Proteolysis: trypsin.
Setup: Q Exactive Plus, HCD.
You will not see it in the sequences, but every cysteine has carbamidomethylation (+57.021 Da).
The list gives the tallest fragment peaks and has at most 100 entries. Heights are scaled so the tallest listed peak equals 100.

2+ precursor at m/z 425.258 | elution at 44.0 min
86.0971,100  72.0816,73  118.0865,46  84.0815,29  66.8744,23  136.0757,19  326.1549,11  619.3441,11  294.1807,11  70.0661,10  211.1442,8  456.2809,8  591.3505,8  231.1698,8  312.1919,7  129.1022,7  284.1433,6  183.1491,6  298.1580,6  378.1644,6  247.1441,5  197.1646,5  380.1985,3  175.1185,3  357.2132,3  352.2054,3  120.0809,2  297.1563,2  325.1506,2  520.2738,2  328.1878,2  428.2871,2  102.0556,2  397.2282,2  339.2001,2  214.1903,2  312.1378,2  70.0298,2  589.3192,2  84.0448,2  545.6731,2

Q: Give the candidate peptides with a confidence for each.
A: KLDVYLV 90%

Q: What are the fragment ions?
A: 118.0865 y1, 231.1698 y2, 357.2132 b3, 456.2809 b4, 619.3441 b5, 339.2001 b3-18, 214.1903 a2, 428.2871 a4, 591.3505 a5, 328.1878 internal LDV, 378.1644 internal DVY, 72.0816 Imm-V, 84.0815 Imm-K-17, 86.0971 Imm-L/I, 136.0757 Imm-Y

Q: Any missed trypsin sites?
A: missed=1; after K1.

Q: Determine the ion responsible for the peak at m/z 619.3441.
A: The peak at m/z 619.3441 comes from b5, that is, the first 5 residues (KLDVY), charge 1+.

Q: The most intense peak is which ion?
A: Peak at m/z 86.0971, assigned Imm-L/I: the immonium ion of leucine or isoleucine.